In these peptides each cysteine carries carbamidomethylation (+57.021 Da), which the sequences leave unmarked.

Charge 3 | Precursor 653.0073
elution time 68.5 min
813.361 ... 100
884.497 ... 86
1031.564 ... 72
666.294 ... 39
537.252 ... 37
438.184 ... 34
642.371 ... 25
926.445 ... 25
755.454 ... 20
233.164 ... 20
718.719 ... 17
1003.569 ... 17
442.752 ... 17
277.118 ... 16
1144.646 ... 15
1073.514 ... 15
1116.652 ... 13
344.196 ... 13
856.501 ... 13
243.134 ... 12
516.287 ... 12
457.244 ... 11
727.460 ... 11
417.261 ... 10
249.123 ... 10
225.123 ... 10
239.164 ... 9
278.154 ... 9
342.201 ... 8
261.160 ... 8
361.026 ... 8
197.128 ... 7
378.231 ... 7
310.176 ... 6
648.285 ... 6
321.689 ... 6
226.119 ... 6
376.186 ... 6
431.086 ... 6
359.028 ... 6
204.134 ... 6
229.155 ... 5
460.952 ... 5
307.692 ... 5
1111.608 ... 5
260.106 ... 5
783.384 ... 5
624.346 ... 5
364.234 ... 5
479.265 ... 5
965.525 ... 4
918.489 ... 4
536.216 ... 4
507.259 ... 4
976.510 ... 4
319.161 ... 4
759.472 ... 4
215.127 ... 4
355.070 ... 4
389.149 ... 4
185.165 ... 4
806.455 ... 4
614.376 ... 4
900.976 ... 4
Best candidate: FLRPQLEFIFEVCMK
Probability: 99%
PTMs: only the fixed ones; Chemical formula: C92H141N21O22S2; Error: -0.0 ppm; Explained intensity: 79%; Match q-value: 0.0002; Species: Drosophila melanogaster
Assignments: 225.123 = int. LE-18, 226.119 = int. PQ, 233.164 = a2, 243.134 = int. LE, 249.123 = int. EF-28, 260.106 = int. VC, 261.160 = b2, 277.118 = int. EF, 278.154 = y2, 321.689 = b5^2, 376.186 = int. FEV, 378.231 = b6^2, 389.149 = int. EVC, 417.261 = b3, 438.184 = y3, 442.752 = b7^2, 516.287 = b8^2, 536.216 = int. FEVC, 537.252 = y4, 614.376 = a5, 642.371 = b5, 648.285 = y5-18, 666.294 = y5, 727.460 = a6, 755.454 = b6, 813.361 = y6, 856.501 = a7, 884.497 = b7, 926.445 = y7, 1003.569 = a8, 1031.564 = b8, 1073.514 = y8, 1116.652 = a9, 1144.646 = b9

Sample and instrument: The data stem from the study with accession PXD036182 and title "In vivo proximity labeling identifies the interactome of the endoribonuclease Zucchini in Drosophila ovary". Sampled organism(s): Drosophila melanogaster. Sample details: material: ovary; extract: streptavidin-enriched biotinylated peptides. The digest was prepared with trypsin. Spectra were acquired by HCD fragmentation; the instrument was Orbitrap Eclipse.